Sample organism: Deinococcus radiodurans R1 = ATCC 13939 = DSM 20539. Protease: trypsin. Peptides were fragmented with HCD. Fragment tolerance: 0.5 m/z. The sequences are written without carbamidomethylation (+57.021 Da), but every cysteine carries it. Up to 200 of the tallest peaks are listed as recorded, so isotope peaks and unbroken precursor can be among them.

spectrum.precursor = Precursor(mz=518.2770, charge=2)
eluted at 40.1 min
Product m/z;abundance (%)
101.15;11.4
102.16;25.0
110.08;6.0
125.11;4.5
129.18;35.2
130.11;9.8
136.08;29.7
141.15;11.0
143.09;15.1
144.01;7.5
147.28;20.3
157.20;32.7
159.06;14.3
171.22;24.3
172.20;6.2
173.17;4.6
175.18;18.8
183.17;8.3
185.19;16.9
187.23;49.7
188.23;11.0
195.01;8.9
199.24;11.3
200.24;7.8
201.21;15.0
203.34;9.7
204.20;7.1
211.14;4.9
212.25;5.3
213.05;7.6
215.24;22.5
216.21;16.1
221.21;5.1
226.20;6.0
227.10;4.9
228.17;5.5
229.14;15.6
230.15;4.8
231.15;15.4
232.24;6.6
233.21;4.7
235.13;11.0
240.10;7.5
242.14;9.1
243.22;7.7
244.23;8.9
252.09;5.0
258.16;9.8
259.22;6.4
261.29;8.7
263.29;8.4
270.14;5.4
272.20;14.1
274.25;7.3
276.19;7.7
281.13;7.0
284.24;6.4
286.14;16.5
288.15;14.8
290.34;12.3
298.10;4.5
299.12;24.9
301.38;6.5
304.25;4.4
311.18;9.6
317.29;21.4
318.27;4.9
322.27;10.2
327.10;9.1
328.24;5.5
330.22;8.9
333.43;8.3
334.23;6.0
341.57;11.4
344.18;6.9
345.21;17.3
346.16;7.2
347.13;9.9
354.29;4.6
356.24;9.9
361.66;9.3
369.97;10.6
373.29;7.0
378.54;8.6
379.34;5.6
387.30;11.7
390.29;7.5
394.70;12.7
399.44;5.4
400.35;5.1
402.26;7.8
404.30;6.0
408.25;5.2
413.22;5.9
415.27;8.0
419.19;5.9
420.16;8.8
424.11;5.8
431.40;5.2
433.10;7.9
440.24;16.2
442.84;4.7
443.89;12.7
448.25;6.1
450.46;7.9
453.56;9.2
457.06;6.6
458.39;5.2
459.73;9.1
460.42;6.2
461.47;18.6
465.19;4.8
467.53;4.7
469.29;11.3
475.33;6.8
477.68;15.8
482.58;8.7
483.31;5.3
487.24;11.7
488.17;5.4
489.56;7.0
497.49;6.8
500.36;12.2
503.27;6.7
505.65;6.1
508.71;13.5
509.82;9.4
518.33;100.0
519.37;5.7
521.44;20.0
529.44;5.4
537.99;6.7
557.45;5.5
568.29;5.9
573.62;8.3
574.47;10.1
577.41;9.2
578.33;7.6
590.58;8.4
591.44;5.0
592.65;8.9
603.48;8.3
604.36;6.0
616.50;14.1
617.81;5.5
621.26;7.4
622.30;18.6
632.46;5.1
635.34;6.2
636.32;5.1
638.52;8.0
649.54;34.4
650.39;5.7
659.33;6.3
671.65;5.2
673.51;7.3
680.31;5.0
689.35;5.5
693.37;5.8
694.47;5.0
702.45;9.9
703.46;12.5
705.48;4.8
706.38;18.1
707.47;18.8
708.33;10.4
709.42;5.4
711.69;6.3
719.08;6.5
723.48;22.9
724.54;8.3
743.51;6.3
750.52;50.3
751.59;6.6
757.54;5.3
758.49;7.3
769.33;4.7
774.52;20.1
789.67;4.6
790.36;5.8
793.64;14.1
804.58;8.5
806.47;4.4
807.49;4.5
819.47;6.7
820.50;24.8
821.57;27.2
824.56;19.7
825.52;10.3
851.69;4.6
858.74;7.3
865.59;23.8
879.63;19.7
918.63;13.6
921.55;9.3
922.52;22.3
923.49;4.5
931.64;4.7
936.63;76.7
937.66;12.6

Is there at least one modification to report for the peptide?
Nope.

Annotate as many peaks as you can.
- 147.28: y1 +K
- 317.29: y3 +AV
- 521.44: y5 +GF
- 649.54: y7 +GA
- 750.52: y8 +T
- 879.63: y9 +E
- 936.63: y10 +G
- 157.20: b2 +VG
- 387.30: b4 +ET
- 632.46: y7-NH3
- 129.18: a2 or y1-H2O
- 650.39: y7 13C
- 751.59: y8 13C
- 937.66: y10 13C

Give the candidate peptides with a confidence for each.
VGETGAGFAVK, 0.99

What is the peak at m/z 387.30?
Peak m/z 387.30 -> b4: the first 4 residues (VGET), charge 1+.

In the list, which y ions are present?
y1, y3, y5, y7, y8, y9 and y10.

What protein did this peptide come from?
3-hydroxyisobutyrate dehydrogenase (DR_0499, Q9RX16), residues 176 to 186.